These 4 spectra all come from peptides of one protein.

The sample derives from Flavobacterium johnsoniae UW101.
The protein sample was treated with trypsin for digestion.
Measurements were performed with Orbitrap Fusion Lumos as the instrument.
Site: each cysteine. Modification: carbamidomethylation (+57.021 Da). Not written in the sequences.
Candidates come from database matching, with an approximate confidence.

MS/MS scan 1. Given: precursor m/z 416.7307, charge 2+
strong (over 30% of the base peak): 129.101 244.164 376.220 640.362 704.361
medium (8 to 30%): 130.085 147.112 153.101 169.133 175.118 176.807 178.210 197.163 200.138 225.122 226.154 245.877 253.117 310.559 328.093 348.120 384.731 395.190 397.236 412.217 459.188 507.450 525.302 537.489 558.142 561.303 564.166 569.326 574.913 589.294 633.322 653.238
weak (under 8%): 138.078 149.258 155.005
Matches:
- KAEM[Oxidation]LPK - 0.99
Labelled peaks: y1-H2O = 129.101, y2 = 244.164, y6 = 704.361, y6-CH4SO = 640.362, y2-H2O = 226.154, y1 = 147.112, b5-CH4SO = 525.302, parent-CH4SO²⁺ = 384.731, internal AEM[Oxidation] = 348.120, y1-NH3 = 130.085, b5 = 589.294, y5 = 633.322, b4-CH4SO = 412.217, y5-CH4SO = 569.326, b4-NH3 = 459.188, a5 = 561.303, b2 = 200.138

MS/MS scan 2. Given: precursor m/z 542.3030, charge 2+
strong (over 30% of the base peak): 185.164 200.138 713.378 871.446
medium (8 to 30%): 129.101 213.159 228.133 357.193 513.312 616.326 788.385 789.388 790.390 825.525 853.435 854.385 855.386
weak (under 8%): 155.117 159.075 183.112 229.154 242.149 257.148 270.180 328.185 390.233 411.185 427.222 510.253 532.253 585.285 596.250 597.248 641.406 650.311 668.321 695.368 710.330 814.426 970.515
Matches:
- LVGTPPESVGK - 0.99
Labelled peaks: y7 = 713.378, a2 = 185.164, y9 = 871.446, b2 = 213.159, y6 = 616.326, y9-H2O = 853.435, y7²⁺ = 357.193, y1-H2O = 129.101, y9-H2O²⁺ = 427.222, b3 = 270.180, y7-H2O = 695.368, internal PPESV = 510.253, y4 = 390.233, internal PPES = 411.185, internal GT = 159.075, y10 = 970.515, y8 = 814.426

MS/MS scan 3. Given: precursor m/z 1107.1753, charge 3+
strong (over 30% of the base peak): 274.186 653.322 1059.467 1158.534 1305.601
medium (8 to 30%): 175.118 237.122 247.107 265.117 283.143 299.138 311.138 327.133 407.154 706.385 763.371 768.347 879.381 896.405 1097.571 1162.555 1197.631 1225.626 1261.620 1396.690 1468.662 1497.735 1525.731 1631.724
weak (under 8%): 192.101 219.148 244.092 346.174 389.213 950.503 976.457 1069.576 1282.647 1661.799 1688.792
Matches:
- YTVSVRPFFQGNEYYYFVYQDYTDVR - 0.99
Labelled peaks: y2 = 274.186, y8 = 1059.467, y9 = 1158.534, y5 = 653.322, y10 = 1305.601, y7 = 896.405, y11 = 1468.662, y6 = 768.347, y1 = 175.118, b6 = 706.385, b13 = 1525.731, b2-H2O = 247.107, internal YY-CO = 299.138, b10 = 1225.626, b2 = 265.117, b9 = 1097.571, b13²⁺ = 763.371, internal YY = 327.133, y7-NH3 = 879.381, a2 = 237.122, a13 = 1497.735, internal YF-CO = 283.143, internal NEY = 407.154, y12 = 1631.724, internal YF = 311.138, b12 = 1396.690, a10 = 1197.631, a9 = 1069.576, b14 = 1688.792, b11 = 1282.647, b3-H2O = 346.174, y3 = 389.213, b8 = 950.503, internal NE = 244.092

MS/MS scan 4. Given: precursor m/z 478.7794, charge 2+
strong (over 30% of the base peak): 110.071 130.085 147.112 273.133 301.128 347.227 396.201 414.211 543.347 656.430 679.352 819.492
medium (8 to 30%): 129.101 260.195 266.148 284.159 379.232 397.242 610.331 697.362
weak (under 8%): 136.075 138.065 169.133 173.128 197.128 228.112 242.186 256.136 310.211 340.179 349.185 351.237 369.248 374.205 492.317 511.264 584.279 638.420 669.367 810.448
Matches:
- HYLPVSIK - 0.99
Labelled peaks: immonium H = 110.071, b2 = 301.128, b3-H2O = 396.201, a2 = 273.133, b3 = 414.211, y5 = 543.347, y1 = 147.112, y6 = 656.430, y7 = 819.492, y3 = 347.227, y1-NH3 = 130.085, b6-H2O = 679.352, y1-H2O = 129.101, b6 = 697.362, b5 = 610.331, y2 = 260.195, internal PVS = 284.159, internal LPVS = 397.242, internal PVS-H2O = 266.148, b4²⁺ = 256.136, internal PV = 197.128, y6-H2O = 638.420, internal PV-CO = 169.133, immonium Y = 136.075, y2-H2O = 242.186, b4 = 511.264, b6-H2O²⁺ = 340.179, b7 = 810.448, internal LPV = 310.211, a6 = 669.367, b6²⁺ = 349.185, internal YLP = 374.205

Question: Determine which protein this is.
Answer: Dipeptidyl-peptidase (Fjoh_0416, A5FMW8).

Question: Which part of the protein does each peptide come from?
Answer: YTVSVRPFFQGNEYYYFVYQDYTDVR (168-193), LVGTPPESVGK (194-204), HYLPVSIK (248-255), KAEMLPK (422-428).

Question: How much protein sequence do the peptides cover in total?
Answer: Of the 714 residues in the protein, the peptides cover 52, or 7%.